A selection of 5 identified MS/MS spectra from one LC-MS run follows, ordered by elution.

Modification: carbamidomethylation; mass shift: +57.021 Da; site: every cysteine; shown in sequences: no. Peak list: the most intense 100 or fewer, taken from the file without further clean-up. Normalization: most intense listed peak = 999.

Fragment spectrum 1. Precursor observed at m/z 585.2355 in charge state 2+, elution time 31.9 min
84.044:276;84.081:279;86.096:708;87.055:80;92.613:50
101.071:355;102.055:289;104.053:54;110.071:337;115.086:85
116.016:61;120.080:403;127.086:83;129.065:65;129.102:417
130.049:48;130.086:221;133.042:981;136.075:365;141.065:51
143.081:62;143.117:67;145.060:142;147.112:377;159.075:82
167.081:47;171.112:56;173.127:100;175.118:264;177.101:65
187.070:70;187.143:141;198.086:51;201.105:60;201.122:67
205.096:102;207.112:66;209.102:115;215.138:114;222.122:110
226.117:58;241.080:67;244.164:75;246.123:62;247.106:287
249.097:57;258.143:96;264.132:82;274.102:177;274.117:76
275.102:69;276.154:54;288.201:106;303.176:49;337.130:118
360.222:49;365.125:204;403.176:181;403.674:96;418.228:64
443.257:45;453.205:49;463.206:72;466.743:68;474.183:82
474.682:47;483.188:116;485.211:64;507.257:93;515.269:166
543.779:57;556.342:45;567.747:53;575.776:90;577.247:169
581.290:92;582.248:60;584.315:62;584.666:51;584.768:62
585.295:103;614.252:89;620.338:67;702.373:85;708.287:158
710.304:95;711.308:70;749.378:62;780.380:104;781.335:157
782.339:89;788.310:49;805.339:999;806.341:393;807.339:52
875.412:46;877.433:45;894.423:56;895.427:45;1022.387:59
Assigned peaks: 175.118 = y1 +R, 303.176 = y2 +Q, 463.206 = y3 +C, 577.247 = y4 +N, 708.287 = y5 +M, 805.339 = y6 +P, 403.176 = y6 2+, 483.188 = y7 2+ +C, 1022.387 = y8 +G, 205.096 = b2 +FG, 365.125 = b3 +C, 788.310 = y6-NH3, 177.101 = a2, 337.130 = a3, 84.044 = immonium Q-NH3, 87.055 = immonium N, 101.071 = immonium Q, 104.053 = immonium M, 120.080 = immonium F, 133.042 = immonium C(cam), 806.341 = y6 13C, 807.339 = y6 13C2
Proposed peptide: FGCPMNCQR (very strong, 99%)
Mass error: -1.0 ppm
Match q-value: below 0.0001
Species: Sparus aurata
Probably co-isolated: HAEFESNCAQYAAEK/3 at m/z 585.59, with 147.112 = y1, 209.102 = b2, 276.154 = y2, 418.228 = y4, 485.211 = b4, 581.290 = y5, 614.252 = b5, 780.380 = y7

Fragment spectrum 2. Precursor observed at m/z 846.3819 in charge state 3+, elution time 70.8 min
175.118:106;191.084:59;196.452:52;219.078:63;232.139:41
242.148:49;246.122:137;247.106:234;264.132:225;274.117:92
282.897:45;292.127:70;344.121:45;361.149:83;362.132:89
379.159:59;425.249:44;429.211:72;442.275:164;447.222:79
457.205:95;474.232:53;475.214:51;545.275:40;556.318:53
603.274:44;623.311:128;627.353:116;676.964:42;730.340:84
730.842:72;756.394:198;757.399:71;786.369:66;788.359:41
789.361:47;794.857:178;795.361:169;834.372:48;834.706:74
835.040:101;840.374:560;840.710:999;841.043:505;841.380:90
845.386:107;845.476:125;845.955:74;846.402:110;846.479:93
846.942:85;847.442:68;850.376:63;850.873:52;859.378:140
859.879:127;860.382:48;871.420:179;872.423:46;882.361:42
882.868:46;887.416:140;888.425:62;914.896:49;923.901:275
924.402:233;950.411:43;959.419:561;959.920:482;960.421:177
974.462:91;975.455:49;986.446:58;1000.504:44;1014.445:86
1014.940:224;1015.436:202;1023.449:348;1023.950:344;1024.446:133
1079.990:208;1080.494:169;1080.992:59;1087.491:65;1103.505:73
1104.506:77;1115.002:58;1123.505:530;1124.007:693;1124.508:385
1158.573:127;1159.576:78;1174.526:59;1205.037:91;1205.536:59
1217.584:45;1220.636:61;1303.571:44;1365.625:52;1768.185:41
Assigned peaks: 175.118 = y1 +R, 232.139 = y2 +G, 442.275 = y4 +PL, 556.318 = y5 +N, 627.353 = y6 +A, 756.394 = y7 +E, 871.420 = y8 +D, 986.446 = y9 +D, 1087.491 = y10 +T, 1174.526 = y11 +S, 1303.571 = y12 +E, 730.340 = y13 2+ +R, 794.857 = y14 2+ +E, 859.378 = y15 2+ +E, 923.901 = y16 2+ +E, 959.419 = y17 2+ +A, 1023.449 = y18 2+ +Q, 1079.990 = y19 2+ +L, 1123.505 = y20 2+ +S, 1205.037 = y21 2+ +Y, 292.127 = b2 +QY, 379.159 = b3 +S, 425.249 = y4-NH3, 850.376 = y15-H2O 2+, 914.896 = y16-H2O 2+, 950.411 = y17-H2O 2+, 1014.445 = y18-H2O 2+, 1014.940 = y18-NH3 2+, 1115.002 = y20-NH3 2+, 274.117 = b2-H2O, 361.149 = b3-H2O, 362.132 = b3-NH3, 474.232 = b4-H2O, 475.214 = b4-NH3, 603.274 = b5-NH3, 882.361 = b15-H2O 2+, 264.132 = a2, 840.374 = precursor-H2O 3+, 840.710 = precursor-NH3 3+, 242.148 = internal LQ, 730.842 = y13 2+ 13C, 757.399 = y7 13C, 795.361 = y14 2+ 13C, 841.043 = precursor-NH3 3+ 13C, 841.380 = precursor-NH3 3+ 13C2, 850.873 = y15-H2O 2+ 13C, 859.879 = y15 2+ 13C, 860.382 = y15 2+ 13C2, 872.423 = y8 13C, 882.868 = b15-H2O 2+ 13C, 924.402 = y16 2+ 13C, 959.920 = y17 2+ 13C, 960.421 = y17 2+ 13C2, 1015.436 = y18-NH3 2+ 13C, 1023.950 = y18 2+ 13C, 1024.446 = y18 2+ 13C2, 1080.494 = y19 2+ 13C, 1080.992 = y19 2+ 13C2, 1124.007 = y20 2+ 13C, 1124.508 = y20 2+ 13C2, 1205.536 = y21 2+ 13C
Proposed peptide: QYSLQAEEERESTDDEANPLGR (very strong, 99%)
Mass error: -3.0 ppm
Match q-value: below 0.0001
Species: Sparus aurata

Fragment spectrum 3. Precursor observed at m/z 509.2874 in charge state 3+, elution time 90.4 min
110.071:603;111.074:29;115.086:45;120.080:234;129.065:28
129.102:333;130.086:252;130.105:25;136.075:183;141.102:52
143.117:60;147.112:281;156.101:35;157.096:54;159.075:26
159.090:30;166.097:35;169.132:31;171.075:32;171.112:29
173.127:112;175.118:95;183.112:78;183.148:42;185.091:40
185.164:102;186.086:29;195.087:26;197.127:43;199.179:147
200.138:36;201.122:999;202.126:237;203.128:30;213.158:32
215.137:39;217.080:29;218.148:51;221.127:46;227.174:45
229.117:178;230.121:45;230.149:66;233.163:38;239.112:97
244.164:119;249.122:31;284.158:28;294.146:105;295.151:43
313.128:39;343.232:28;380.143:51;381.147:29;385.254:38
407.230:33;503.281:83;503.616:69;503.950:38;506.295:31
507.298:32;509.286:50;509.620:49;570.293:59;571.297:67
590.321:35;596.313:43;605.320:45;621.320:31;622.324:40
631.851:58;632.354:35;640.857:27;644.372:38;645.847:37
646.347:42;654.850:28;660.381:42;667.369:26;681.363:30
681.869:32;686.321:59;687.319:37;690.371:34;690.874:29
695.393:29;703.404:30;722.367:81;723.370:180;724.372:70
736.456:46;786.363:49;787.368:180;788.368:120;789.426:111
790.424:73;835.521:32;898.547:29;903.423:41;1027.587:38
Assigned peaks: 147.112 = y1 +K, 218.148 = y2 +A, 898.547 = y8, 1027.587 = y9 +E, 644.372 = y11 2+ +FL, 239.112 = b2 +HT, 605.320 = b10 2+, 654.850 = b11 2+ +V, 690.371 = b12 2+ +A, 129.102 = y1-H2O, 130.086 = y1-NH3, 200.138 = y2-H2O, 201.122 = y2-NH3, 596.313 = b10-H2O 2+, 645.847 = b11-H2O 2+, 646.347 = b11-NH3 2+, 681.363 = b12-H2O 2+, 503.281 = precursor-H2O 3+, 509.286 = precursor 3+, 143.117 = internal VA-CO, 157.096 = internal PS-CO, 171.112 = internal VA, 185.091 = internal PS, 221.127 = internal TF-CO, 249.122 = internal TF, 284.158 = internal PSV, 110.071 = immonium H, 120.080 = immonium F, 111.074 = immonium H 13C, 130.105 = y1-H2O 13C, 202.126 = y2-NH3 13C, 203.128 = y2-NH3 13C2, 503.616 = precursor-H2O 3+ 13C, 503.950 = precursor-H2O 3+ 13C2, 509.620 = precursor 3+ 13C, 681.869 = b12-H2O 2+ 13C, 690.874 = b12 2+ 13C
Proposed peptide: HTFLEQLRPSVAK (very strong, 99%)
Mass error: -0.6 ppm
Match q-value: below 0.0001
Species: Sparus aurata

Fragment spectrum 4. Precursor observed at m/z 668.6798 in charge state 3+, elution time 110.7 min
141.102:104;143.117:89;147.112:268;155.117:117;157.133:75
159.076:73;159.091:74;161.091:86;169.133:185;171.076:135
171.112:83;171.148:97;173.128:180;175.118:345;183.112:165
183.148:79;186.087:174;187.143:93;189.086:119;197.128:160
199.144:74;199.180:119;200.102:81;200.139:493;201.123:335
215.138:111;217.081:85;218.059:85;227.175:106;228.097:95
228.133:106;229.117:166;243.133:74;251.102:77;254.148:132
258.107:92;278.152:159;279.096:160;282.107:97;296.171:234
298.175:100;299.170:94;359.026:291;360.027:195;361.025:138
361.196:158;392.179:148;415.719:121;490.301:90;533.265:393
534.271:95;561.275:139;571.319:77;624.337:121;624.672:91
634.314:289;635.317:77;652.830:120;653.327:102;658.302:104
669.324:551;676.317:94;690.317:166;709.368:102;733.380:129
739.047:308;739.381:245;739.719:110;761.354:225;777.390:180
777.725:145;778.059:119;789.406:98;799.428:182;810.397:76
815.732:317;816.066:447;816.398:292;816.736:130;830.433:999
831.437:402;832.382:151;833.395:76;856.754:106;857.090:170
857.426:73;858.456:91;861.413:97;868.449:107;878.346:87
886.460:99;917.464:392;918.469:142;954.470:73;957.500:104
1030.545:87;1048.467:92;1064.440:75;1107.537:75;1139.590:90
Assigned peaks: 175.118 = y1 +R, 533.265 = y5, 634.314 = y6 +T, 733.380 = y7 +V, 830.433 = y8 +P, 415.719 = y8 2+, 917.464 = y9 +S, 1030.545 = y10 +L, 189.086 = b2 +TS, 676.317 = b7, 171.076 = b2-H2O, 258.107 = b3-H2O, 658.302 = b7-H2O, 161.091 = a2, 298.175 = internal LSP, 299.170 = internal LGQ, 534.271 = y5 13C, 635.317 = y6 13C, 831.437 = y8 13C, 918.469 = y9 13C
Proposed peptide: TSSADTILGQLSPVTPSSSR (very strong, 99%)
Mass error: +0.2 ppm
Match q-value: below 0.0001
Species: Sparus aurata
Probably co-isolated: TRLEALDSASEAAEAEWR/3 at m/z 668.99, with 361.196 = y2, 561.275 = y4, 571.319 = b5, 690.317 = y5, 761.354 = y6, 799.428 = b7, 886.460 = b8, 957.500 = b9, 1048.467 = y9

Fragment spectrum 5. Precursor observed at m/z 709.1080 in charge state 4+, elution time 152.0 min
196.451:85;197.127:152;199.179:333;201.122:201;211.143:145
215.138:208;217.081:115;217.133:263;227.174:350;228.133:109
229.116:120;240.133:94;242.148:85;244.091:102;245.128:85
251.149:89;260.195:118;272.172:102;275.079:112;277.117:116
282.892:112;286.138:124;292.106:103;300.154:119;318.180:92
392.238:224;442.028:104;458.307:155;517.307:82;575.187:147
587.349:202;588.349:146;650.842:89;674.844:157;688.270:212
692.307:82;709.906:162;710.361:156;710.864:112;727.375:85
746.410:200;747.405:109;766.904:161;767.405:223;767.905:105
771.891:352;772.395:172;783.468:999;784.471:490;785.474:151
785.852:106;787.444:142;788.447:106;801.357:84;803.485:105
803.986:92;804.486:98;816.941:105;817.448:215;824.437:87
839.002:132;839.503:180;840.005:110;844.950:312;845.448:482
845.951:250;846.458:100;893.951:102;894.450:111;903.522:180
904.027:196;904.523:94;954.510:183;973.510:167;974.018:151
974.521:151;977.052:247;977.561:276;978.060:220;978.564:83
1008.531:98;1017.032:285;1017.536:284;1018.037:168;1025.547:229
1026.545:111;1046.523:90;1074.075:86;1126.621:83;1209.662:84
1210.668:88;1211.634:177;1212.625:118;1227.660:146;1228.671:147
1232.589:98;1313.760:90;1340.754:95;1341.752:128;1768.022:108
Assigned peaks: 517.307 = y5, 746.410 = y8 +ASA, 817.448 = y9 +A, 954.510 = y10 +H, 1025.547 = y11 +A, 1211.634 = y12 +W, 674.844 = y13 2+ +H, 766.904 = y15 2+ +LA, 844.950 = y17 2+ +GV, 973.510 = y20 2+ +GSL, 1017.032 = y21 2+ +S, 275.079 = b3 +CGG, 575.187 = b6 +QGD, 688.270 = b7 +L, 801.357 = b8 +L, 286.138 = internal GDL, 767.405 = y15 2+ 13C, 767.905 = y15 2+ 13C2, 845.448 = y17 2+ 13C, 845.951 = y17 2+ 13C2, 846.458 = y17 2+ 13C3, 974.018 = y20 2+ 13C, 974.521 = y20 2+ 13C2, 1017.536 = y21 2+ 13C, 1018.037 = y21 2+ 13C2, 1026.545 = y11 13C
Proposed peptide: CGGQGDLLSGSLGVLAHWAHAASAAGTLR (very strong, 99%)
Mass error: -2.1 ppm
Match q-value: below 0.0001
Species: Sparus aurata

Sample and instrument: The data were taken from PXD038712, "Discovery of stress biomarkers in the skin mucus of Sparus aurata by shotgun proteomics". The sample under study is from Sparus aurata. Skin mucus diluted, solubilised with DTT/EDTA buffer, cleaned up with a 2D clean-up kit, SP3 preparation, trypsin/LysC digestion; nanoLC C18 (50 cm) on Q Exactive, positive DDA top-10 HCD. Recorded for this sample: material: skin mucus; treatment: hypoxia. Digest: trypsin. These spectra were measured on Q Exactive.